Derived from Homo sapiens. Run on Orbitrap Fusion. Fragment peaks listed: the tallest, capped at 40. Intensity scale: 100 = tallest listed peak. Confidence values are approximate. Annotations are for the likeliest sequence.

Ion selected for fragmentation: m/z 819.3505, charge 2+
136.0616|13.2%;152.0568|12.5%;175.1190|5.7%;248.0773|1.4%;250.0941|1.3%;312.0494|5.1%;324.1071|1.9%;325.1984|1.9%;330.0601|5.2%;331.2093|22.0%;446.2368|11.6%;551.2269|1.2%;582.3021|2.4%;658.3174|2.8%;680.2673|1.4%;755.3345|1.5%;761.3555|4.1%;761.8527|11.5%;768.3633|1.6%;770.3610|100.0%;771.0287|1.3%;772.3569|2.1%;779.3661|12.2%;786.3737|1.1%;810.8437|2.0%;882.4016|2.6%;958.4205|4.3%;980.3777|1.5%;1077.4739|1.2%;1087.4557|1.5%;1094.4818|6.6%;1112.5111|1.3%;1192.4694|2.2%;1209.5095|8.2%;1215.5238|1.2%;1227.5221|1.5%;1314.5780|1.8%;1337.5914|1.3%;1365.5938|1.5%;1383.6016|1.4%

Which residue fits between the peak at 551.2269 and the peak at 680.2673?
The spacing of 129.0404 matches glutamate (E), whose residue mass is 129.0426.

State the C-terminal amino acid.
R (arginine).

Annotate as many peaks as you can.
* 175.1190 = y1
* 324.1071 = b2
* 325.1984 = b3-H3PO4
* 331.2093 = y3
* 446.2368 = y4
* 551.2269 = b4
* 582.3021 = b5-H3PO4
* 658.3174 = y6
* 680.2673 = b5
* 755.3345 = y7-NH3
* 768.3633 = b7-H3PO4
* 770.3610 = p-H3PO4++
* 772.3569 = y7
* 810.8437 = p-NH3++
* 882.4016 = b8-H3PO4
* 958.4205 = y9
* 980.3777 = b8
* 1087.4557 = y10
* 1094.4818 = b10-H3PO4
* 1192.4694 = b10
* 1209.5095 = b11-H3PO4
* 1215.5238 = y11
* 1314.5780 = y12
* 1365.5938 = b13-H3PO4
* 1383.6016 = y13-H3PO4

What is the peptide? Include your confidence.
RS[Phospho]VQEGENPDDGVR
Estimated probability: 0.99
Also possible: none close

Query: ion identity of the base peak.
At m/z 770.3610: p-H3PO4++, corresponding to the whole peptide after loss of phosphoric acid.

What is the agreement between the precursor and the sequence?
+1.3 ppm, based on a calculated m/z of 819.3494.